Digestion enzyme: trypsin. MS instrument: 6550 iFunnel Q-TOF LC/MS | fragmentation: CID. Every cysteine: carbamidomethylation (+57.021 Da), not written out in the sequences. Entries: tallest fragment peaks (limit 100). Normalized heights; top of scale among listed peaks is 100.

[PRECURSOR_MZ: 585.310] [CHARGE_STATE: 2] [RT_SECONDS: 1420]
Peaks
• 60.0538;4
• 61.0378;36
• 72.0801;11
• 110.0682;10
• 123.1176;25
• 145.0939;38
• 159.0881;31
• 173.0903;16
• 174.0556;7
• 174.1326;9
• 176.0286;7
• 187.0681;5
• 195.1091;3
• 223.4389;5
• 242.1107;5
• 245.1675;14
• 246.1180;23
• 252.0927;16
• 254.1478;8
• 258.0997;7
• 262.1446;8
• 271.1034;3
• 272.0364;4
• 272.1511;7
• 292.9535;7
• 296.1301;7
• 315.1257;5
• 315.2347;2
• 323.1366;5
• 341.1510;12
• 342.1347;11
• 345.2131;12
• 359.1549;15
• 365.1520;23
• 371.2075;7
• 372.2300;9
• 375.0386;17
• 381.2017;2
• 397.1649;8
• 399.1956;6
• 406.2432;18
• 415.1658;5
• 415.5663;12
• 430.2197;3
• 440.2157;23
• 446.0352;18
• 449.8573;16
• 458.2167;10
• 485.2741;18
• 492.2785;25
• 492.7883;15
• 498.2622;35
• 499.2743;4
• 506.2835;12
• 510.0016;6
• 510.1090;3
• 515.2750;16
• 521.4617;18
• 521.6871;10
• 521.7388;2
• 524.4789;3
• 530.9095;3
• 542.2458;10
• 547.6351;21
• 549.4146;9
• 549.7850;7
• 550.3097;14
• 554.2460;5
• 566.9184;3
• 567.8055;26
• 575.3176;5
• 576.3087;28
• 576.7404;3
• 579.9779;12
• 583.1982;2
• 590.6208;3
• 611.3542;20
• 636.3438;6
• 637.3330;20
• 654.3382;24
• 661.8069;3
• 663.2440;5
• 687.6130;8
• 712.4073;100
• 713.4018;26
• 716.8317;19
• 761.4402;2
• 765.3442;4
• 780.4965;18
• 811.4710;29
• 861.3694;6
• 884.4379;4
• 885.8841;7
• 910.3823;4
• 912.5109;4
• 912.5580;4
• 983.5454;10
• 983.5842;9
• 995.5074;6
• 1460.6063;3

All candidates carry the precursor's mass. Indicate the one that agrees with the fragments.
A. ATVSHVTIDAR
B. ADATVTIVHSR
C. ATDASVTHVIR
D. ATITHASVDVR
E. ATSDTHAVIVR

Answer: B

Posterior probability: 0.90
Labelled peaks:
* 72.08 = V immonium
* 110.07 = H immonium
* 187.07 = b2+
* 262.14 = y2+
* 341.15 = b4-H2O+
* 359.15 = b4+
* 381.20 = y3-H2O+
* 406.24 = y7++
* 440.22 = b5-H2O+
* 458.22 = b5+
* 492.28 = y9++
* 498.26 = b10++
* 549.79 = y10++
* 576.31 = p-H2O++
* 611.35 = y5+
* 654.34 = b7-H2O+
* 712.41 = y6+
* 811.47 = y7+
* 912.51 = y8+
* 983.55 = y9+
* 995.51 = b10+